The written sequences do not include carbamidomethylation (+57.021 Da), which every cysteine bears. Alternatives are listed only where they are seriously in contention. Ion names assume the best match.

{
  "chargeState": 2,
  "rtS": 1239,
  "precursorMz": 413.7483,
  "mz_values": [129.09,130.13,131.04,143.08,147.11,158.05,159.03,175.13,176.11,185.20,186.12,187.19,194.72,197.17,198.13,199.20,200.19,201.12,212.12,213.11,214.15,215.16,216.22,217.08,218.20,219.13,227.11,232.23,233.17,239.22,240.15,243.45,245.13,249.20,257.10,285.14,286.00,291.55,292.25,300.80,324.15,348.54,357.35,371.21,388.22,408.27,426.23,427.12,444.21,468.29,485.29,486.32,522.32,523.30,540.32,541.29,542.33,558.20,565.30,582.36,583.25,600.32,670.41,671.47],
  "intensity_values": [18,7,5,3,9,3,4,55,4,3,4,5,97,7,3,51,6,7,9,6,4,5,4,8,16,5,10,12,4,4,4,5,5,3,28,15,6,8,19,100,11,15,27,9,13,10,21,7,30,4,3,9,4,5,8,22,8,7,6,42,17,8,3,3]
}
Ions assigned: 175.13 y(1) +R, 388.22 y(3) +GR, 600.32 y(5) +PD, 300.80 y(5)(2+), 357.35 y(6)(2+) +L, 227.11 b(2) +IL, 324.15 b(3) +P, 158.05 y(1)-NH3, 371.21 y(3)-NH3, 485.29 y(4)-H2O, 199.20 a(2)
Ranked matches:
  ILPDGRR (good)
Modified residues: none
Formula: C35H63N13O10
Precursor error: -0.0 ppm
Species: Mycolicibacterium smegmatis

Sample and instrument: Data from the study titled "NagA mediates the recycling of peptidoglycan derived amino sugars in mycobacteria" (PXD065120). In terms of species, the sample is from Mycolicibacterium smegmatis. Sample details: material: whole cells; medium: Middlebrook 7H9; time: mid-exponential phase (OD600 0.8); genotype: wild type. The digestion used trypsin. Acquisition was done on Orbitrap Fusion. Fragment masses are of low resolution, good to about 0.5 m/z.